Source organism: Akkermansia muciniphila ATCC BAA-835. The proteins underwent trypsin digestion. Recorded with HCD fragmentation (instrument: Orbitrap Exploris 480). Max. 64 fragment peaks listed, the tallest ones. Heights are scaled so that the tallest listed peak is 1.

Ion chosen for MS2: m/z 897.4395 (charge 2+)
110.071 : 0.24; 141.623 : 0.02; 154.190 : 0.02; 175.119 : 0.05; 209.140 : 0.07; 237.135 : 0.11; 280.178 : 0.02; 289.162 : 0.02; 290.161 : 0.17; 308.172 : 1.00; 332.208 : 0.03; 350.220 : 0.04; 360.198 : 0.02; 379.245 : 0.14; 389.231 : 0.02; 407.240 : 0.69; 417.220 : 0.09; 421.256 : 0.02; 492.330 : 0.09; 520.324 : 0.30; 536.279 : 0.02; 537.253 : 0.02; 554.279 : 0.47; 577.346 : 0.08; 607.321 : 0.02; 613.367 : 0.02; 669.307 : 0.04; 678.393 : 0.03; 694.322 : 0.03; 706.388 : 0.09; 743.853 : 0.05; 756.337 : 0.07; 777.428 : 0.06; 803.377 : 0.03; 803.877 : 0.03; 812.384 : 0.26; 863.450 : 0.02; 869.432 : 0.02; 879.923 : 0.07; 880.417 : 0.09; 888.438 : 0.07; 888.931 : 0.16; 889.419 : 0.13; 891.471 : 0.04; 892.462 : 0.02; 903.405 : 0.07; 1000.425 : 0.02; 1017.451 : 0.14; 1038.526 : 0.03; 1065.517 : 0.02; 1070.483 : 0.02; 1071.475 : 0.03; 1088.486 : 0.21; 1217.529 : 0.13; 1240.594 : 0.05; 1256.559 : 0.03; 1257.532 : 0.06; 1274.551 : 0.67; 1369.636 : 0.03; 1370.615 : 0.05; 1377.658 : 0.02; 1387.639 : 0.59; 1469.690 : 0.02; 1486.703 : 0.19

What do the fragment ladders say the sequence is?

Precursor m/z 897.4395, charge 2+, neutral mass 1792.864 Da.

y series (read from the C-terminus; start 19.018, water plus a proton):
y1 175.119: +156.101 = R
y2 289.162: +114.043 = N
y3 360.198: +71.036 = A
y4 417.220: +57.022 = G
y5 554.279: +137.059 = H
y6 669.307: +115.028 = D
y7 756.337: +87.030 = S
y8 903.405: +147.068 = F
y9 1017.451: +114.046 = N
y10 1088.486: +71.035 = A
y11 1217.529: +129.043 = E
y12 1274.551: +57.022 = G
y13 1387.639: +113.088 = L/I
y14 1486.703: +99.064 = V
Between the last y ion and the whole peptide (MH+): 307.17 = a gap, left open

The b-ion series, read from the N-terminus, with a start of 1.007 (one proton):
b(n) 308.172: +307.165 = a gap, left open
b(n) 407.240: +99.068 = V
b(n) 520.324: +113.084 = L/I
b(n) 577.346: +57.022 = G
b(n) 706.388: +129.042 = E
b(n) 777.428: +71.040 = A
b(n) 891.471: +114.043 = N
b(n) 1240.594: +349.123 = a gap that fits W + Y (order open)
b(n) 1377.658: +137.064 = H

Combined: (307.165 Da)VLGEANFSDHGANR. These steps give only the mass of each gap. Any L could be I.

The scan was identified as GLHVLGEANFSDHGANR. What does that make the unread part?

307.165 Da is GLH, whose residues add up to 307.164.
Whole peptide: calculated 1792.860 Da, measured 1792.864.

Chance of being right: 0.99
Labelled peaks: {"175.12": "y(1)", "289.16": "y(2)", "360.20": "y(3)", "417.22": "y(4)", "554.28": "y(5)", "669.31": "y(6)", "756.34": "y(7)", "903.41": "y(8)", "1017.45": "y(9)", "1088.49": "y(10)", "1217.53": "y(11)", "1274.55": "y(12)", "1387.64": "y(13)", "694.32": "y(13)^2", "1486.70": "y(14)", "743.85": "y(14)^2", "812.38": "y(15)^2", "308.17": "b(3)", "407.24": "b(4)", "520.32": "b(5)", "577.35": "b(6)", "706.39": "b(7)", "777.43": "b(8)", "891.47": "b(9)", "1240.59": "b(12)", "1377.66": "b(13)", "537.25": "y(5)-NH3", "1000.43": "y(9)-NH3", "1070.48": "y(10)-H2O", "1257.53": "y(12)-NH3", "1369.64": "y(13)-H2O", "1370.62": "y(13)-NH3", "1469.69": "y(14)-NH3", "803.38": "y(15)-H2O^2", "803.88": "y(15)-NH3^2", "290.16": "b(3)-H2O", "389.23": "b(4)-H2O", "280.18": "a(3)", "379.25": "a(4)", "492.33": "a(5)", "678.39": "a(7)", "888.44": "parent-H2O^2", "888.93": "parent-NH3^2", "209.14": "internal HV-CO", "237.14": "internal HV", "350.22": "internal LHV", "110.07": "imm(H)"}